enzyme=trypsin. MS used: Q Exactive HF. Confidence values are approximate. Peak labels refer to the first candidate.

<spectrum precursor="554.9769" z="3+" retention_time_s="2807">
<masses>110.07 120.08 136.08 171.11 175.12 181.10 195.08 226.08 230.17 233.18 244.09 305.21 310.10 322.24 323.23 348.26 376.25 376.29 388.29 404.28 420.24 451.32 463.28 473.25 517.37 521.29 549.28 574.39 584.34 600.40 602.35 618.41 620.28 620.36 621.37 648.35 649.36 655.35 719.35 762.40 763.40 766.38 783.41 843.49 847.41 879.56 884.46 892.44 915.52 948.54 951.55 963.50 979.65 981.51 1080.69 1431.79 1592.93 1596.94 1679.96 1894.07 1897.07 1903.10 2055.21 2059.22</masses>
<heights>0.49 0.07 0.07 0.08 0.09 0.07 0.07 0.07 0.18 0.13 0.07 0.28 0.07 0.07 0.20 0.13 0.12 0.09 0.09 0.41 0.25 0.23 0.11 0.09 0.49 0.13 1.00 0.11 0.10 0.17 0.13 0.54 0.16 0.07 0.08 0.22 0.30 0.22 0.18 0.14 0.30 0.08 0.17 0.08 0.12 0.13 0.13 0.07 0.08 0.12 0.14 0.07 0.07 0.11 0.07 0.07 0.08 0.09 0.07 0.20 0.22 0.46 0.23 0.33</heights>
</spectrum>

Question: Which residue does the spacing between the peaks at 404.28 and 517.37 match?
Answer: The gap amounts to 113.09; the matching residue is leucine or isoleucine (L/I) at residue mass 113.08.

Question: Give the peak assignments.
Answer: y4+ 473.25, y5+ 620.28, y6+ 719.35, y7+ 847.41, b1+ 404.28, b2+ 517.37, b3+ 618.41, y6-CH4SO+ 655.35, y7-CH4SO+ 783.41, y8-CH4SO+ 884.46, y9-CH4SO+ 981.51, b3-H2O+ 600.40, a1+ 376.29, tag ion 305.21

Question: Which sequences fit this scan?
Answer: [TMTpro]-VLTPTQVM[Oxidation]NRPS
Estimated confidence: 0.98

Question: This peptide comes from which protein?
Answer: Phosphatidylethanolamine-binding protein 1 (Pebp1, P31044), residues 40 to 51.